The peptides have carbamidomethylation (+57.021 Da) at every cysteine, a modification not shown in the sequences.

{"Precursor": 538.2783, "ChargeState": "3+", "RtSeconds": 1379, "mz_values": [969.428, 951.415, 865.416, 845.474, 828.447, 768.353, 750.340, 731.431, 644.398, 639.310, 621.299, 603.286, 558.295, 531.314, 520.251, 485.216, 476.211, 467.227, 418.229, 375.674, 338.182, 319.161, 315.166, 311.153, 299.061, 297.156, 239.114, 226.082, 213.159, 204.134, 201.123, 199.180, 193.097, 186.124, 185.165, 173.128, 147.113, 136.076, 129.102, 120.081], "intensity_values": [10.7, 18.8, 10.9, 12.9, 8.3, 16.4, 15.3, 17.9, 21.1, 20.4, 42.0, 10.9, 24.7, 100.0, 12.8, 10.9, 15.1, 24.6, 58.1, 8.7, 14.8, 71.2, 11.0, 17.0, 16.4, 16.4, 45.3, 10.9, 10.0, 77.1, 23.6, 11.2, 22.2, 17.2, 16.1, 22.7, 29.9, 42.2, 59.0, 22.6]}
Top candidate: HTVEATENSIIVDGK
Posterior probability: 0.99
Modifications: none | Backbone bonds with an ion: 12 of 14 | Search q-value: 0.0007
Marked peaks: y1 147.113, y2 204.134, y3 319.161, y4 418.229, y5 531.314, y6 644.398, y7 731.431, y8 845.474, b2 239.114, b3 338.182, b4 467.227, b6 639.310, b7 768.353, b9 969.428, b9^2 485.216, y1-H2O 129.102, y2-H2O 186.124, y8-NH3 828.447, b5-H2O 520.251, b6-H2O 621.299, b6-H2O^2 311.153, b7-H2O 750.340, b7-H2O^2 375.674, b9-H2O 951.415, b9-H2O^2 476.211, internal TV-CO 173.128, internal IV-CO 185.165, internal TV 201.123, internal IV 213.159, internal NSI-H2O 297.156, internal NSI 315.166

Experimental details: Digestion enzyme: trypsin. Analysis was carried out on Q Exactive HF.